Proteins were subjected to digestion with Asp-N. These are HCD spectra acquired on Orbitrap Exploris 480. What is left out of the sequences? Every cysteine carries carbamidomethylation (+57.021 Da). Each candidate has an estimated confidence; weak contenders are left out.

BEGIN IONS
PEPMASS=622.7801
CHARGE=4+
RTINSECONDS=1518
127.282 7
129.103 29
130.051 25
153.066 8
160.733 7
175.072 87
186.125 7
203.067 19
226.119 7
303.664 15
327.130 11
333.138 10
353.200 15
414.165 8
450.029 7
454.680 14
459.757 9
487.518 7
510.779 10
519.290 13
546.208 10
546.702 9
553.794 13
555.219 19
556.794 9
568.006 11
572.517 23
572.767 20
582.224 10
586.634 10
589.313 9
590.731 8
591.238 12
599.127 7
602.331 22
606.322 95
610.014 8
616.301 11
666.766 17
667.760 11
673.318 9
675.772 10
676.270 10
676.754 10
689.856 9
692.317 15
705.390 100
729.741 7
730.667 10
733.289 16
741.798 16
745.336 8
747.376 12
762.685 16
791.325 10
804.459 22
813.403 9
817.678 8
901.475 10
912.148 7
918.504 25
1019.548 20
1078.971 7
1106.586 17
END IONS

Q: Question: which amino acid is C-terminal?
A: Glutamate, symbol E.

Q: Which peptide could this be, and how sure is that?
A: DSPNDSHNENSNASTNVVSSKRE
Probability correct: 0.99

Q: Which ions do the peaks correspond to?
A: y1-H2O 130.05 | a2 175.07 | b2 203.07 | y5^2 303.66 | int(PND) 327.13 | y6^2 353.20 | b4 414.17 | y8^2 459.76 | y4 519.29 | b10-H2O^2 546.70 | y10^2 553.79 | y11^2 589.31 | y5 606.32 | y13^2 689.86 | y19^3 692.32 | y6 705.39 | y21^3 762.69 | y7 804.46 | y8-NH3 901.48 | y8 918.50 | y9 1019.55 | y10 1106.59